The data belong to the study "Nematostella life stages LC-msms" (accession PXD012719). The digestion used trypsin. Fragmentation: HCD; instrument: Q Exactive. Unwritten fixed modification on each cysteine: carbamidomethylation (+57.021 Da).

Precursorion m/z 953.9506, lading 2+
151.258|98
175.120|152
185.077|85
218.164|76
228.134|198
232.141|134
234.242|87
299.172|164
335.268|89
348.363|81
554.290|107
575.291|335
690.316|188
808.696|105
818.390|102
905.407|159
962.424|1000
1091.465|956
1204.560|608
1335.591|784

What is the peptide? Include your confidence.
LNASSVMLEGSQDQSQGR
Reliability: very high, 99%
Close rivals: none close

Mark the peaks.
962.424 is y9; 1091.465 is y10; 1335.591 is y12; 1204.560 is y11; 575.291 is y5; 228.134 is b2; 690.316 is y6; 299.172 is b3; 905.407 is y8; 175.120 is y1; 232.141 is y2; 554.290 is b6-H2O; 818.390 is y7

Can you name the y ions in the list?
y1, y2, y5, y6, y7, y8, y9, y10, y11 and y12.

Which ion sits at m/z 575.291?
The ion at m/z 575.291 is y5, corresponding to the last 5 residues (QSQGR), charge 1+.

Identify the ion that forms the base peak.
The identity of the m/z 962.424 peak is y9: the last 9 residues (GSQDQSQGR), charge 1+.